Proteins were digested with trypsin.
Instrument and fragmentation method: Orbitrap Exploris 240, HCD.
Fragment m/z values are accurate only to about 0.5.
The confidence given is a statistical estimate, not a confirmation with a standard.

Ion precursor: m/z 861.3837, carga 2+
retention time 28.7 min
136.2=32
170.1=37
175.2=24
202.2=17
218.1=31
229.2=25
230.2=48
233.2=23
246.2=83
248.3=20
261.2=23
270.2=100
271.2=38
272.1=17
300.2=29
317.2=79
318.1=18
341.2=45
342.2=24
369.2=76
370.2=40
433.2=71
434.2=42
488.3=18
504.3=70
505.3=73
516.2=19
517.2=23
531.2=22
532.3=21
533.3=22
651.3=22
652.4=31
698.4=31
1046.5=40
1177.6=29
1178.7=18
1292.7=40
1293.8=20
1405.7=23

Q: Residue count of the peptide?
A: A total of 15 residues.

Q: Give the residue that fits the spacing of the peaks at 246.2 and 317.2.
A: The spacing of 71.0 matches alanine (A), whose residue mass is 71.0.

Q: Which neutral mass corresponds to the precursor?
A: Take the m/z, subtract 1.00728, multiply what remains by 2, and you get 1720.753 Da.

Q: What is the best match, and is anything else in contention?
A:
1. NMAIDMGSELENQNR (99%)

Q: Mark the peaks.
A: y1 = 175.2; a2 = 218.1; b2-NH3 = 229.2; b2 = 246.2; b3-NH3 = 300.2; b3 = 317.2; a5 = 517.2; y4 = 531.2; y9 = 1046.5; y10 = 1177.6; y10 isotope = 1178.7; y11 = 1292.7; y11 isotope = 1293.8; y12 = 1405.7

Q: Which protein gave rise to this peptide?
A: Synaptosomal-associated protein (LOC411114, A0A7M7GVB5), residues 171 to 185.

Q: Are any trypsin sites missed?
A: No site was missed.

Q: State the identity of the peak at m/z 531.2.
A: The peak at m/z 531.2 comes from y4, that is, the last 4 residues (NQNR), charge 1+.